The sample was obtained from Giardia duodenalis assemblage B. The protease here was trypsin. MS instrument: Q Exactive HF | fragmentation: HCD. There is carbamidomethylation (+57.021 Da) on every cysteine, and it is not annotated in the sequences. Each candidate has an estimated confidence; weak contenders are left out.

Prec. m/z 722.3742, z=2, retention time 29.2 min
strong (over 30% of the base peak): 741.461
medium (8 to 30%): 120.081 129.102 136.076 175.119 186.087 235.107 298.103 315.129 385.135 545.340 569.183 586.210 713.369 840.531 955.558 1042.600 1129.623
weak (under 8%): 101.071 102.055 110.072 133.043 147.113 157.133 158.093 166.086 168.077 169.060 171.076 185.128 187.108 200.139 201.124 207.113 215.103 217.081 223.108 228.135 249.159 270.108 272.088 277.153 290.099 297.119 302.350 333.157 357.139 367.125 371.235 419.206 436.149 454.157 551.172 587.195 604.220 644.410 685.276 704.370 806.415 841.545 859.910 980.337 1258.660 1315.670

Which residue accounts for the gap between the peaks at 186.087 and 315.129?
The gap comes to 129.042. The residue that fits is glutamate (E), residue mass 129.043.

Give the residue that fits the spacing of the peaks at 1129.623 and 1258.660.
The interval measures 129.037 and matches glutamate (E), residue mass 129.043.

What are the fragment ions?
175.12 is y1 +R, 545.34 is y5, 644.41 is y6 +V, 741.46 is y7 +P, 371.24 is y7++, 840.53 is y8 +V, 955.56 is y9 +D, 1129.62 is y11 +SS, 1258.66 is y12 +E, 186.09 is b2 +QG, 315.13 is b3 +E, 604.22 is b6 +SSD, 168.08 is b2-H2O, 169.06 is b2-NH3, 297.12 is b3-H2O, 298.10 is b3-NH3, 385.14 is b4-NH3, 586.21 is b6-H2O, 587.20 is b6-NH3, 685.28 is b7-H2O, 101.07 is a1, 158.09 is a2, 713.37 is prec-H2O++, 187.11 is internal DV-CO, 215.10 is internal DV, 217.08 is internal ES, 272.09 is internal SSD-H2O, 290.10 is internal SSD, 102.06 is imm E

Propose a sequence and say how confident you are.
- QGESSDVPVGTIVR	almost certain

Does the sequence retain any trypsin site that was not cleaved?
None were missed.

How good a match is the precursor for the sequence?
The error is -1.9 ppm relative to the theoretical m/z of 722.3755.

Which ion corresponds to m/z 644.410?
m/z 644.410 is identified as y6, representing the last 6 residues (VGTIVR), charge 1+.

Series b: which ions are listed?
b2, b3 and b6.